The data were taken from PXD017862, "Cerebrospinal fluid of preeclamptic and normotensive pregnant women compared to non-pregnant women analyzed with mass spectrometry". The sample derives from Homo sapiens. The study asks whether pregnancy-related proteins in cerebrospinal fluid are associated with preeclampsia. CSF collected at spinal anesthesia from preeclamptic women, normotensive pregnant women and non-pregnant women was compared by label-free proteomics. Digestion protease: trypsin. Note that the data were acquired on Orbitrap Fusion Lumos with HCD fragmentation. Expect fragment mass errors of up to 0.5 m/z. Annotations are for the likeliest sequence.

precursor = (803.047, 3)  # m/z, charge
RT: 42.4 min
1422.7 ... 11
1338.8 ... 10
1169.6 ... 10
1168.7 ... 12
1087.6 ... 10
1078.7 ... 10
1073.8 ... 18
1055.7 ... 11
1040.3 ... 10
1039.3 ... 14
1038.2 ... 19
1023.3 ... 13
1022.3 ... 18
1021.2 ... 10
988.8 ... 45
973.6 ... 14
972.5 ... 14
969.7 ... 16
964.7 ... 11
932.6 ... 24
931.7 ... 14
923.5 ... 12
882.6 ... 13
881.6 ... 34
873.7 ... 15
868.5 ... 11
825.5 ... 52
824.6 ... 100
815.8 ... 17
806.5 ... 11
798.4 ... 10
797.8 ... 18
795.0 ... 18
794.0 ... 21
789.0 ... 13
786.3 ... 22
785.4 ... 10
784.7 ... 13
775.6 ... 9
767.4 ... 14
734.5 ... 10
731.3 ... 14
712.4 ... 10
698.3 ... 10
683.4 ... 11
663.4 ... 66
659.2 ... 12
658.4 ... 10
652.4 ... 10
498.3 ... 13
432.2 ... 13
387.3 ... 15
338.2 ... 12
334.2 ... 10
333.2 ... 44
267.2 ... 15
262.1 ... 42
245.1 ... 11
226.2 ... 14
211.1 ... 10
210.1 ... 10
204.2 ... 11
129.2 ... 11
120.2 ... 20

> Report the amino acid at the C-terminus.
That is lysine (K).

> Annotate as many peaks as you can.
y4 at 498.3, y9 at 972.5, y10 +D at 1087.6, y13 +GDY at 1422.7, y15 2+ +PQ at 824.6, y16 2+ +N at 881.6, y18 2+ +LT at 988.8, y19 2+ +V at 1038.2, y20 2+ +A at 1073.8, b2 +FN at 262.1, b3 +A at 333.2, b4 +V at 432.2, b2-NH3 at 245.1, y6 or y12 2+ at 683.4, imm(F) at 120.2

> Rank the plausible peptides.
FNAVLTNPQGDYDTSTGKFTCK
Est. probability: 99%
Could also be: n/a

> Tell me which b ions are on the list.
b2, b3 and b4.

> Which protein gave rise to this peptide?
Complement C1q subcomponent subunit C (C1QC, P02747), residues 140 to 161.

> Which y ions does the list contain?
y4, y9, y10, y13, y15, y16, y18, y19 and y20.

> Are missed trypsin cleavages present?
Cleavage was missed after K18, for a total of 1.